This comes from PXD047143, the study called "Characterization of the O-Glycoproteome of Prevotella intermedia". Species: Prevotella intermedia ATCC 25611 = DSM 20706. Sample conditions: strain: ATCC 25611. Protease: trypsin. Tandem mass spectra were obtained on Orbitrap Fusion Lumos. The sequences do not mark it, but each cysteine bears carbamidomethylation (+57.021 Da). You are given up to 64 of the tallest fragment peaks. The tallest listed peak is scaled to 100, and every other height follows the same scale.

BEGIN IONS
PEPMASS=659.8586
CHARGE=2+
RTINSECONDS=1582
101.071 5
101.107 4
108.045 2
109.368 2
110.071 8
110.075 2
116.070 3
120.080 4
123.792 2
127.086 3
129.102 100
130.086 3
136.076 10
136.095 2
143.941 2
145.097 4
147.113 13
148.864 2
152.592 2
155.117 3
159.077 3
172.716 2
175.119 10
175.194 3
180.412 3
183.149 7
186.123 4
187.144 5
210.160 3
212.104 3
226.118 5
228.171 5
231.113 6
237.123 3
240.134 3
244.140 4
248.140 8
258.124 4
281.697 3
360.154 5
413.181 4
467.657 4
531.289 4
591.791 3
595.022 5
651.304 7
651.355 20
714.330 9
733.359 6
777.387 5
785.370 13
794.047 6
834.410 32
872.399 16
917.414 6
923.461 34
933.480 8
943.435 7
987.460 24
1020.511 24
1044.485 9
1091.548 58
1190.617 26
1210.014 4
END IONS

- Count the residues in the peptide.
  A total of 11 residues.

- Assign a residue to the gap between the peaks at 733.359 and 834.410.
  Spacing 101.051 -> threonine (T), residue mass 101.048.

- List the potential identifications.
    KVASVTW[Oxidation]EQVR (highly likely)

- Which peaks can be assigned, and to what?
  1091.548 = y9, 834.410 = y6, 1190.617 = y10, 1020.511 = y8, 175.119 = y1, 933.480 = y7, 733.359 = y5, 228.171 = b2, 101.071 = Imm-Q, 101.107 = a1, 531.289 = y4, 210.160 = b2-H2O

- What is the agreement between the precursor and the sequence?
  The computed m/z is 659.8593; the error is therefore -1.1 ppm.

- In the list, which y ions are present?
  y1, y4, y5, y6, y7, y8, y9 and y10.